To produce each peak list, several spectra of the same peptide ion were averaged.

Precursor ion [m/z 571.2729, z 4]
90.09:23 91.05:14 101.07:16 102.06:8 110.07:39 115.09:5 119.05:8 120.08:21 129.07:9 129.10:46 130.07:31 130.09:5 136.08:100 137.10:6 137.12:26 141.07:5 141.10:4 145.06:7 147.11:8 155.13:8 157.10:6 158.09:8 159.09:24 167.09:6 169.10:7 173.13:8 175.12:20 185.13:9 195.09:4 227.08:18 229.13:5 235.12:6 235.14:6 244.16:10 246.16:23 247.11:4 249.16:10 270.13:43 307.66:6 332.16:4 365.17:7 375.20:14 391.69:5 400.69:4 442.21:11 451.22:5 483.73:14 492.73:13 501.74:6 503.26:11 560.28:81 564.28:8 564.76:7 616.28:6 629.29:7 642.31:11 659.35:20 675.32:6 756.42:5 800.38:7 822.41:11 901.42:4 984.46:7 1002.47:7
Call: YRNAHSATTWSGQYVGGAEAR
Certainty: firm, 99%
Molecular formula: C98H144N32O32; Calculated mass: 2281.0624 Da; Share of listed intensity explained: 59%
Ions assigned:
101.07 imm(Q)
102.06 imm(E)
110.07 imm(H)
129.07 int(GA)
129.10 int(VG-CO)
136.08 imm(Y)
145.06 int(SG)
157.10 int(VG)
158.09 y1-NH3+
159.09 imm(W)
175.12 y1+
229.13 y2-NH3+
246.16 y2+
365.17 b6++
391.69 b7-H2O++
400.69 b7++
442.21 b8-H2O++
451.22 b8++
492.73 b9-H2O++
501.74 b9++
503.26 y5+
560.28 y6+
629.29 b11-H2O++
642.31 b5+
659.35 y7+
800.38 b7+
822.41 y8+
901.42 b8+
984.46 b9-H2O+
1002.47 b9+

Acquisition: Taxonomy: Escherichia coli. Fragmentation used: HCD.